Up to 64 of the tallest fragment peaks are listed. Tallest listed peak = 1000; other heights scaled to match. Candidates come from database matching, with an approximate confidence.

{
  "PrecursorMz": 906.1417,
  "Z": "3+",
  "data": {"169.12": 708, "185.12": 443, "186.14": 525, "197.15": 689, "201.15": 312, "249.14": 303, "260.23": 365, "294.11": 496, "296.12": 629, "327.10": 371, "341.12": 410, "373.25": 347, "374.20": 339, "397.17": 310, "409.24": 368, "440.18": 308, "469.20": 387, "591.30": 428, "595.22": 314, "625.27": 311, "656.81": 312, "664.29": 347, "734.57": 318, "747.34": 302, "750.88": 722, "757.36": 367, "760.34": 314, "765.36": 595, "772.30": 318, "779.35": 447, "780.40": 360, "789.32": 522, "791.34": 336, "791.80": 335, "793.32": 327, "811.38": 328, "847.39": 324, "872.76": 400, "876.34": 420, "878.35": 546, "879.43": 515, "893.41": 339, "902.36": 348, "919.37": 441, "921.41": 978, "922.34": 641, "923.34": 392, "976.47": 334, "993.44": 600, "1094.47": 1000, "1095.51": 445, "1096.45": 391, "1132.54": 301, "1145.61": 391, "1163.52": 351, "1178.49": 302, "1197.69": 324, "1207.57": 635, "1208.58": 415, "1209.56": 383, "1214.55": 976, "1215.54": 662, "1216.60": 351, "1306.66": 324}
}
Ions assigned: 260.23 = y(2), 591.30 = y(5), 765.36 = y(7), 878.35 = y(8), 993.44 = y(9), 1094.47 = y(10), 1207.57 = y(11), 1306.66 = y(12), 921.41 = b(8), 1214.55 = b(11), 656.81 = b(12)(2+), 976.47 = b(18)(2+), 1163.52 = b(22)(2+), 922.34 = b(8)+i, 1095.51 = y(10)+i, 1208.58 = y(11)+i, 1215.54 = b(11)+i
Interpretation: KYGDEQSLPPVPVVITDLSSAEMIK
Probability correct: 99%
Modified residues: none
Molecular formula: C121H198N28O40S
Precursor mass error: -0.3 ppm
Explained intensity: 34%
Backbone bonds with an ion: 12 of 24
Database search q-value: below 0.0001
Organism: Trichodesmium erythraeum
Precursor neutral mass: 2715.403 Da

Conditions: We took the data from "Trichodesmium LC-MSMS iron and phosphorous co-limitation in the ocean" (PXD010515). Species sampled: Trichodesmium erythraeum IMS101. Experimental condition: strain: IMS101. Proteolytic enzyme: trypsin. Which instrument? Orbitrap Fusion. Fragment masses are of low resolution, good to about 0.5 m/z.